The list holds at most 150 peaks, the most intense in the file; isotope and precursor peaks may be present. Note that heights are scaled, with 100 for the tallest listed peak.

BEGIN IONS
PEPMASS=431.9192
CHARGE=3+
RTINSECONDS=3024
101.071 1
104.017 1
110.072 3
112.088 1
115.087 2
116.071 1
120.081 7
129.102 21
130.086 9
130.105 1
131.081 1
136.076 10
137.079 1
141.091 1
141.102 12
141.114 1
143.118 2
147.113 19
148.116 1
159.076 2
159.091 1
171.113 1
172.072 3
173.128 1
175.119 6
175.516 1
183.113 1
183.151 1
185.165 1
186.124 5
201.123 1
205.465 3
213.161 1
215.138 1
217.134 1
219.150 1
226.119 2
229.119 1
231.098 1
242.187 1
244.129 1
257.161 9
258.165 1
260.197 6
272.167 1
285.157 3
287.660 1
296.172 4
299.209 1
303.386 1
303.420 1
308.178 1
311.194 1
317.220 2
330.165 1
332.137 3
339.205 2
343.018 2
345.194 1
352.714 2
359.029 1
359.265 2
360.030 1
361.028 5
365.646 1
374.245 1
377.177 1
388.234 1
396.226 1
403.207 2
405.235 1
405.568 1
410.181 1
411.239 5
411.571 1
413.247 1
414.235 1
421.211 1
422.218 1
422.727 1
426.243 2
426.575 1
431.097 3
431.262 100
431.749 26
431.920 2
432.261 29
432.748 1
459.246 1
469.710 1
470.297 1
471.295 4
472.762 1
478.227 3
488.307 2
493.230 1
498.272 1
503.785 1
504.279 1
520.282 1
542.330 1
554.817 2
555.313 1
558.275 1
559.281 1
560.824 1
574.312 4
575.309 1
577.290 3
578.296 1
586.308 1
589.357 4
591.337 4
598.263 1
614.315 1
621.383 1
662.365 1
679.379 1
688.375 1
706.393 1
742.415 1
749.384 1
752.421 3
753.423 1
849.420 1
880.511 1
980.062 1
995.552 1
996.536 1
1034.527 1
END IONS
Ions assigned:
147.113: y1
260.197: y2
359.265: y3
488.307: y4
589.357: y5
752.421: y6
880.511: y7
995.552: y8
498.272: y8++
554.817: y9++
186.124: b1
299.209: b2
414.235: b3
542.330: b4
129.102: y1-H2O
130.086: y1-NH3
242.187: y2-H2O
470.297: y4-H2O
141.102: b2-H2O++
396.226: b3-H2O
688.375: b5-NH3
459.246: b7-H2O++
426.243: precursor-NH3+++
431.920: precursor+++
330.165: int. TEV
493.230: int. YTEV
136.076: Y immonium
130.105: y1-H2O 13C
137.079: Y immonium 13C
148.116: y1 13C
426.575: precursor-NH3+++ 13C
555.313: y9++ 13C
753.423: y6 13C
Sequences that fit:
1) (+57.02)-KIDKYTEVLK | toss-up
2) K(+57.02)IDKYTEVLK | long shot
These differ only in where the modification sits.
Protein match: Large ribosomal subunit protein uL13 (RPL13A, P40429); Position in protein: 188-197; Neutral mass: 1292.736 Da

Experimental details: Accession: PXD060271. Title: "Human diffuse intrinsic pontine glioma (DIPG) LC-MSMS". The biological source of the sample is Homo sapiens. Experimental condition: material: cells; extract: anti-Flag immunoprecipitation. The enzyme used for digestion was trypsin. Instrument: Q Exactive HF; fragmentation: HCD.